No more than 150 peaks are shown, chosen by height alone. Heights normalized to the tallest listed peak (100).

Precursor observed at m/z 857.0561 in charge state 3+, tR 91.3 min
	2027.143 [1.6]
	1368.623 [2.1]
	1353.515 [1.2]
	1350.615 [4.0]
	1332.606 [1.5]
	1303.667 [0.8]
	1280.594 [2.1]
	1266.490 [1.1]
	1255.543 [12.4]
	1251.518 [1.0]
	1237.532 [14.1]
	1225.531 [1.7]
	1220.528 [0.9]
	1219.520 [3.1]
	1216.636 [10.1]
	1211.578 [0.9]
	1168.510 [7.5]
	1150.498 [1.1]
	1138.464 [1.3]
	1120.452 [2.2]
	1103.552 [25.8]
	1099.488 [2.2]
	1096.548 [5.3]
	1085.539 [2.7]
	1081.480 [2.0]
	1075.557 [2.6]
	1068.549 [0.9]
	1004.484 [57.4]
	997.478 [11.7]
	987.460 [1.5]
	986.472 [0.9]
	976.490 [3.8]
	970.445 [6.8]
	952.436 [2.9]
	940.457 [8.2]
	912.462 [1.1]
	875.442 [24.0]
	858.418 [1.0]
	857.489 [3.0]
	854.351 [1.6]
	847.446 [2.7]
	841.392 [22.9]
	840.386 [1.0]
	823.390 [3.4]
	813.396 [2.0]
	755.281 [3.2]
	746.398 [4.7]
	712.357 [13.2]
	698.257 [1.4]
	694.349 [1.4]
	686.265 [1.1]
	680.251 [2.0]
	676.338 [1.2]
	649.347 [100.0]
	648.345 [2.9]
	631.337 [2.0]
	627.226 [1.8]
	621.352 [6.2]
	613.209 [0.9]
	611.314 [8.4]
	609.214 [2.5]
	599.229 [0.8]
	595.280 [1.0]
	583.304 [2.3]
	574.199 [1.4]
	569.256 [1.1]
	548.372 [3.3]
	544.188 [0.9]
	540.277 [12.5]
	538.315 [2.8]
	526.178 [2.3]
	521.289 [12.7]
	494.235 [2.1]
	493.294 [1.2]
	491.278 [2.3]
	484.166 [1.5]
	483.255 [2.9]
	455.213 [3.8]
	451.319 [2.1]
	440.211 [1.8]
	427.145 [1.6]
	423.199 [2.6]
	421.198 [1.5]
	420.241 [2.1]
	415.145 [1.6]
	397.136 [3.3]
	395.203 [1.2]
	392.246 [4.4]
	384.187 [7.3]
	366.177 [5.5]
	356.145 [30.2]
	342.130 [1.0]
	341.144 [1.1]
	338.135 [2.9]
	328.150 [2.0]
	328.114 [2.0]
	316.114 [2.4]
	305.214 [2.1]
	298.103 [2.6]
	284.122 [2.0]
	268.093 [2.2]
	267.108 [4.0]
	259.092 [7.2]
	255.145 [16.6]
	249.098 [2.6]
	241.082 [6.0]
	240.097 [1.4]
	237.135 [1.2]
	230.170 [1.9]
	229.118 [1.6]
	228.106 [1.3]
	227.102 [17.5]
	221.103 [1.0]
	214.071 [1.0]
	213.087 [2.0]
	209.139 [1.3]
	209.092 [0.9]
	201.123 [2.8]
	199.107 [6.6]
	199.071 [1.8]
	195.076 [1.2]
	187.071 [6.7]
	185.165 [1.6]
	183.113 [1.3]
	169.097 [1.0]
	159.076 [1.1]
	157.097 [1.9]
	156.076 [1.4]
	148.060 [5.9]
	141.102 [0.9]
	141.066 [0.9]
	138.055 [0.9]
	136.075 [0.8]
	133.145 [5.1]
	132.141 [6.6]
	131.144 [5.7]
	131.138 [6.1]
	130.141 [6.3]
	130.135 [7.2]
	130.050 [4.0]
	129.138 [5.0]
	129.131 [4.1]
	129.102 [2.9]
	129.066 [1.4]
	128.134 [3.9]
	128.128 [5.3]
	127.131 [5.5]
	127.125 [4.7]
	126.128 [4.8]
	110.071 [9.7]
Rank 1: (tmtpro)-SEQPEEVLSS(ph)EEETAGVEHV
Conf.: likely, 80%
Lower-ranked matches: (tmtpro)-SEQPEEVLS(ph)SEEETAGVEHV [long shot, 15%]
The doubt is over which residue is modified.
Protein's organism: Rattus norvegicus
Annotated peaks, taking the likeliest candidate: b3 (649.347) | b6 (1004.484) | internal PEE (356.145) | b7 (1103.552) | b5 (875.442) | internal PE (227.102) | y2 (255.145) | y7 (712.357) | b2 (521.289) | y5 (540.277) | y12-98 (1255.543) | b8 (1216.636) | immonium H (110.071) | y6 (611.314) | y11-98 (1168.510) | y3 (384.187) | tag reporter (130.135) | internal EE (259.092) | y9 (970.445) | tag reporter (132.141) | internal PE-28 (199.107) | tag reporter (130.141) | a3 (621.352) | tag reporter (131.138) | internal EE-18 (241.082) | tag reporter (131.144) | y3-18 (366.177) | tag reporter (127.131) | tag reporter (128.128) | tag reporter (133.145) | tag reporter (129.138) | tag reporter (126.128) | tag reporter (127.125) | b4 (746.398) | b1 (392.246) | tag reporter (129.131) | internal EH (267.108) | tag reporter (128.134) | a6 (976.490) | internal PEEV (455.213) | y8-18 (823.390) | y4 (483.255) | internal PEE-18 (338.135) | y9-18 (952.436) | internal GV-28 (129.102) | internal LS (201.123) | a5 (847.446) | b7-18 (1085.539) | internal GVEH (423.199) | a7 (1075.557) | internal EH-18 (249.098) | y10 (1099.488) | y13-98 (1368.623) | tag ion (305.214) | b3-18 (631.337) | y10-18 (1081.480) | internal GV (157.097) | internal EV (229.118) | b6-17 (987.460) | y7-18 (694.349) | internal AG (129.066) | internal LS-18 (183.113) | internal PE isotope (228.106) | y12 (1353.515) | y2-18 (237.135) | a2 (493.294) | y11 (1266.490) | b6-18 (986.472) | internal PE-18 (209.092) | b9 (1303.667)

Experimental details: Derived from Rattus norvegicus. Experimental condition: material: hippocampus; time: young adult (8 weeks old at start); extract: phosphopeptide enrichment; tmt mix: ethanol gavage and water gavage rats; fraction: 3. Protease used: trypsin. Run on Q Exactive HF.